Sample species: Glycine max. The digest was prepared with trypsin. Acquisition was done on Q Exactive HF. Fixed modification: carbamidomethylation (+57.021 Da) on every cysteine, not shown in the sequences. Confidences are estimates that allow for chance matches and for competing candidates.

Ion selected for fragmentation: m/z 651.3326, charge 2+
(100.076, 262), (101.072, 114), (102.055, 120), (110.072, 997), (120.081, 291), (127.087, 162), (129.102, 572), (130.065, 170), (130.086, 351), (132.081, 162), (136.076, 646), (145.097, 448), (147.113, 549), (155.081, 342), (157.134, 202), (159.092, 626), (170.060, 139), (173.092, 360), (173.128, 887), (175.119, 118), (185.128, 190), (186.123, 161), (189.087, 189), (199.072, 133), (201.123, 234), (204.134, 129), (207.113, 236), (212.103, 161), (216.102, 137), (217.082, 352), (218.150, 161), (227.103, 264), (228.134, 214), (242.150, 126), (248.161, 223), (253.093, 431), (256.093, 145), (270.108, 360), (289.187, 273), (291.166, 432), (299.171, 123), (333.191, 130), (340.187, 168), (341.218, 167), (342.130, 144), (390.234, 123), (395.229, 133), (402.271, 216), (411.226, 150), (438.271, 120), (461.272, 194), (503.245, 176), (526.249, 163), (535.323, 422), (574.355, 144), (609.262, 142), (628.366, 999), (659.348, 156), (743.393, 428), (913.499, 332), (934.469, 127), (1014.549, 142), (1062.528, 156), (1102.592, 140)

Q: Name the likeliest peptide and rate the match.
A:
* ATDTGIDPELAAK | secure

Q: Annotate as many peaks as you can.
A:
102.055	imm(E)
129.102	y1-H2O
130.086	y1-NH3
145.097	a2
147.113	y1
155.081	b2-H2O
173.092	b2
201.123	y2-NH3
218.150	y2
270.108	b3-H2O
289.187	y3
340.187	internal PEL
342.130	internal DPE
402.271	y4
411.226	internal PELA
628.366	y6
743.393	y7
913.499	y9
1014.549	y10

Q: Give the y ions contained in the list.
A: y1, y2, y3, y4, y6, y7, y9 and y10.

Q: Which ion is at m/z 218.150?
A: What appears at m/z 218.150 is y2, namely the last 2 residues (AK), charge 1+.

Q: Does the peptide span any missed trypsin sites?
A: Zero missed sites.

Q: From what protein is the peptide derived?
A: Ycf3-interacting protein 1, chloroplastic (LOC100816881, C6TA24), residues 193 to 205; the same sequence is also encoded elsewhere (other genes: 2).